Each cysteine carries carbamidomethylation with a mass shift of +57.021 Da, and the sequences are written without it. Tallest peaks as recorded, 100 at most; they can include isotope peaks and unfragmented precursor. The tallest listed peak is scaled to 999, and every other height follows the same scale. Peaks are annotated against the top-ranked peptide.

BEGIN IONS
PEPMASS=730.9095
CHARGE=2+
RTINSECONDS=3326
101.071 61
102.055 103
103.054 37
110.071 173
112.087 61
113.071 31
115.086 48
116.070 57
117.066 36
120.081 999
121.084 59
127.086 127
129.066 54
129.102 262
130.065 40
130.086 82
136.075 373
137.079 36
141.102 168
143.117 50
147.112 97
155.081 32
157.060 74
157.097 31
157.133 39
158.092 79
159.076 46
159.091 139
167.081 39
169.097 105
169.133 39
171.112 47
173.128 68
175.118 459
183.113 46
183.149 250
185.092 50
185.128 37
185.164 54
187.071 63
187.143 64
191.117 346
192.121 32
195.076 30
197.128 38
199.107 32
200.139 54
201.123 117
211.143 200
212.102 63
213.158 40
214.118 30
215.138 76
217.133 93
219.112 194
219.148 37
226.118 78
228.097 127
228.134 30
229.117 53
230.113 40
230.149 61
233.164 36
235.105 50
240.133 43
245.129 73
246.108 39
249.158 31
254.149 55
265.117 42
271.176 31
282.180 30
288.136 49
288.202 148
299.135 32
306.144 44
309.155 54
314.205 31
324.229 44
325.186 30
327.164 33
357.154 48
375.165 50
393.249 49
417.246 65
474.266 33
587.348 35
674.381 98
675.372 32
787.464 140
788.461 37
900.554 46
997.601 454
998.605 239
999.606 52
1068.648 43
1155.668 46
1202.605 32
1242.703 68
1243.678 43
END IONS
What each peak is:
* 175.118 = y1 +R
* 474.266 = y4 +AVE
* 587.348 = y5 +L
* 674.381 = y6 +S
* 787.464 = y7 +I
* 900.554 = y8 +I
* 997.601 = y9 +P
* 1155.668 = y11 +SA
* 1242.703 = y12 +S
* 219.112 = b2 +AF
* 306.144 = b3 +S
* 158.092 = y1-NH3
* 288.136 = b3-H2O
* 375.165 = b4-H2O
* 191.117 = a2
* 228.097 = SSA-H2O internal
* 246.108 = SSA internal
* 282.180 = API internal
* 314.205 = IIS internal
* 324.229 = PII internal
* 102.055 = Imm-E
* 112.087 = Imm-R-NH3
* 120.081 = Imm-F
* 121.084 = Imm-F M+1
* 192.121 = a2 M+1
* 788.461 = y7 M+1
* 998.605 = y9 M+1
* 999.606 = y9 M+2
Rank 1: AFSSAPIISLAVER (prob. 99%)
Theoretical neutral mass: 1459.8035 Da
Share of listed intensity explained: 44%
Cleavages seen: 9 of 13
Observed mass: 1459.804 Da
Residues the ladder does not order: A1-F2, S4-A5, A11-E13

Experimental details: Protein digestion was performed with trypsin. Fragmentation method: HCD.